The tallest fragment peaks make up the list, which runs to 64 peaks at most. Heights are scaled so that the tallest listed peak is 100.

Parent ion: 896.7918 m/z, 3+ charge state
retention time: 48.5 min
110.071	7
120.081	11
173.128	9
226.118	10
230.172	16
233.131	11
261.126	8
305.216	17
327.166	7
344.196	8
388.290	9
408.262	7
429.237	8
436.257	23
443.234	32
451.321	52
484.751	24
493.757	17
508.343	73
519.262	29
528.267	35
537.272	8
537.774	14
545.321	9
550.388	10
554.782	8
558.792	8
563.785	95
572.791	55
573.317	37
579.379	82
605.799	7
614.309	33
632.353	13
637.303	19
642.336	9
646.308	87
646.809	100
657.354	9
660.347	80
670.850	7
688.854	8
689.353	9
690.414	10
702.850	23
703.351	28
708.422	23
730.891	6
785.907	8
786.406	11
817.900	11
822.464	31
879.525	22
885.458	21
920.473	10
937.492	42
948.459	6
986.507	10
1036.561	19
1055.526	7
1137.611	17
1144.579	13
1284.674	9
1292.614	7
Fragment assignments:
- 110.071: imm(H)
- 120.081: imm(F)
- 226.118: int(PQ)
- 233.131: int(M[+15.9949]L-28)
- 261.126: int(M[+15.9949]L)
- 305.216: intact tag
- 327.166: int(PQT)
- 408.262: a1
- 436.257: b1
- 443.234: b5^2+
- 451.321: y1
- 484.751: b6-18^2+
- 493.757: b6^2+
- 508.343: y2
- 528.267: b7-18^2+
- 537.272: b7^2+
- 545.321: a2
- 563.785: b8-18^2+
- 572.791: b8^2+
- 573.317: b2
- 579.379: y3
- 632.353: a3
- 637.303: b9-18^2+
- 642.336: b3-18
- 646.308: b9^2+
- 646.809: b9^2+ 13C
- 660.347: b3
- 690.414: y4-18
- 702.850: b10^2+
- 703.351: b10^2+ 13C
- 708.422: y4
- 817.900: b12-18^2+
- 822.464: y5
- 885.458: b5
- 920.473: y6-17
- 937.492: y6
- 986.507: b6
- 1036.561: y7
- 1055.526: b7-18
- 1137.611: y8
- 1144.579: b8
- 1284.674: y9
Match: [+304.2071]-MHSPQTSAM[+15.9949]LFTVDNEAGK[+304.2071]
Assignment confidence: high
Also possible: none
Modifications: a TMTpro tag on the N-terminus, oxidation on M9 and a TMTpro tag on K19
Formula: C103[13C]14H188N26[15N]4O37S2
Calculated monoisotopic mass: 2687.3544 Da
Precursor error: -0.3 ppm
Share of listed intensity explained: 83%
Backbone bonds with an ion: 17 of 18
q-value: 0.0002
Protein match: Alanine--tRNA ligase, cytoplasmic (AARS1, P49588)
Observed mass: 2687.354 Da

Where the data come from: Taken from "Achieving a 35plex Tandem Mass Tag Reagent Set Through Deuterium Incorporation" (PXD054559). Sampled organism(s): Homo sapiens. Sample details: material: cells. Protein digestion was performed with trypsin. Ions fragmented via HCD.